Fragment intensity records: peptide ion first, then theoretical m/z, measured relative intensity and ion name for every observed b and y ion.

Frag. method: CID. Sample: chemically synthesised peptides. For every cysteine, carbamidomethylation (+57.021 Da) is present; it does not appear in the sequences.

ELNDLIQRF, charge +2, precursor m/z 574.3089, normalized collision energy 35
166.086 3 y1
243.134 4 b2
322.187 40 y2
338.711 8 y5^2
357.177 2 b3
450.246 100 y3
453.246 6 y7^2
472.204 5 b4
491.769 39 b8^2
509.788 3 y8^2
563.330 62 y4
585.288 7 b5
676.414 16 y5
698.372 13 b6
791.441 15 y6
826.430 7 b7
905.484 21 y7
982.532 5 b8

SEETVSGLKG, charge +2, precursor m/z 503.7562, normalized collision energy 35
204.134 26 y2
217.082 52 b2
317.218 2 y3
346.124 17 b3
374.240 21 y4
395.719 2 y8^2
447.172 12 b4
460.240 2 y9^2
461.272 57 y5
466.240 31 b9^2
546.241 26 b5
560.340 21 y6
633.273 10 b6
661.388 43 y7
790.430 100 y8
803.378 43 b8

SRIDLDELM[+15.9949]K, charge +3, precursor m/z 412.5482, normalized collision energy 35
147.113 15 y1
147.578 1 y2^2
204.120 4 y3^2
236.629 8 b4^2
244.140 11 b2
268.641 12 y4^2
293.171 34 b5^2
294.148 38 y2
326.155 51 y5^2
350.685 100 b6^2
357.224 7 b3
382.697 17 y6^2
407.232 44 y3
440.210 4 y7^2
472.251 56 b4
496.752 8 y8^2
536.275 90 y4
545.266 23 b9^2
574.803 2 y9^2
585.336 41 b5
651.302 46 y5
700.362 14 b6
829.405 4 b7